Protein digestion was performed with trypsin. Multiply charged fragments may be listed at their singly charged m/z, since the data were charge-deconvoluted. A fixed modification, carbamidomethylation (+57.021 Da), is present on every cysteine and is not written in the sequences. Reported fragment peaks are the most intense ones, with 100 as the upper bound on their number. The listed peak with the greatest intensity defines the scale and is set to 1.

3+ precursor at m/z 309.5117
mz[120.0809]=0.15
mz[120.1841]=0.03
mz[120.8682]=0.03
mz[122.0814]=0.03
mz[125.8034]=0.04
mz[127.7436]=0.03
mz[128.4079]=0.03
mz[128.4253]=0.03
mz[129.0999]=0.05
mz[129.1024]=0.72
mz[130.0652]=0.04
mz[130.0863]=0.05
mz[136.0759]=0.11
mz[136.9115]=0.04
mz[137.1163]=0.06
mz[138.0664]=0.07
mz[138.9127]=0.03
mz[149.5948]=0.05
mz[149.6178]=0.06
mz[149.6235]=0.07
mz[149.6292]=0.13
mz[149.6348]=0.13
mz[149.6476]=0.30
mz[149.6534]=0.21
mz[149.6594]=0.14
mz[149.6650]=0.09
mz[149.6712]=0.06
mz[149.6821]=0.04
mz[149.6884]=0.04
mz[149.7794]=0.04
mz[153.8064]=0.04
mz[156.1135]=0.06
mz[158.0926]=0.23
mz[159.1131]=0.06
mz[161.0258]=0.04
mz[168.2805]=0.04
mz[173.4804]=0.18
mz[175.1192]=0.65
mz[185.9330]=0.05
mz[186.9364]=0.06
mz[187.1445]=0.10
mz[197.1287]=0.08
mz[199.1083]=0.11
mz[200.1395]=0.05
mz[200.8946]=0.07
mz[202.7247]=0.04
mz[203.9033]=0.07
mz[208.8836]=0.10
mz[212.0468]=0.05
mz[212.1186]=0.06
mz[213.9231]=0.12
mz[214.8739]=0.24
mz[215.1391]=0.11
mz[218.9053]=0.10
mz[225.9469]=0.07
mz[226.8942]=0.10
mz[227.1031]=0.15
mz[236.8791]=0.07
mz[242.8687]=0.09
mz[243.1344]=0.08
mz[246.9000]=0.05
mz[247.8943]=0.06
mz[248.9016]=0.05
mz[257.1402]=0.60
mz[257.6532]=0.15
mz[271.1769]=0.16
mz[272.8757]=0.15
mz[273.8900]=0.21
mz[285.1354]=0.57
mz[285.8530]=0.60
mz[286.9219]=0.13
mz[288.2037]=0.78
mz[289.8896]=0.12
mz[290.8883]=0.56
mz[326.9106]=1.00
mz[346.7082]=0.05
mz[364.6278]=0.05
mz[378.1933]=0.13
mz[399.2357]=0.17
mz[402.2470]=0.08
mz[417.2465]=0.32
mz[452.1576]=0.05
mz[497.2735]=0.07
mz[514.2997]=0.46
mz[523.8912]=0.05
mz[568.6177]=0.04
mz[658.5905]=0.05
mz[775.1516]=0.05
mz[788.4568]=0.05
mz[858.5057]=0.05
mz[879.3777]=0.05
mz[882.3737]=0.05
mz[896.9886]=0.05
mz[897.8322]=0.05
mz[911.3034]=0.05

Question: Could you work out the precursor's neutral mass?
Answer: First m/z − 1.00728, then × 3: 925.513 Da.

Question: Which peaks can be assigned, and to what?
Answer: 120.0809 (imm. F), 158.0926 (y1-NH3), 175.1192 (y1), 257.1402 (a2), 257.6532 (y4^2), 271.1769 (y2-NH3), 285.1354 (b2), 288.2037 (y2), 399.2357 (y3-H2O), 417.2465 (y3), 497.2735 (y4-NH3), 514.2997 (y4)

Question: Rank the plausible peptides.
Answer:
* HFKPEIR	0.99

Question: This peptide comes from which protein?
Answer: Periodic tryptophan protein 2 homolog (PWP2, Q15269), residues 698 to 704.

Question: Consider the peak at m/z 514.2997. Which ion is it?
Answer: What appears at m/z 514.2997 is y4, namely the last 4 residues (PEIR), charge 1+.

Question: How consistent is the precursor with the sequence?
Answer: -0.1 ppm, based on a calculated m/z of 309.5117.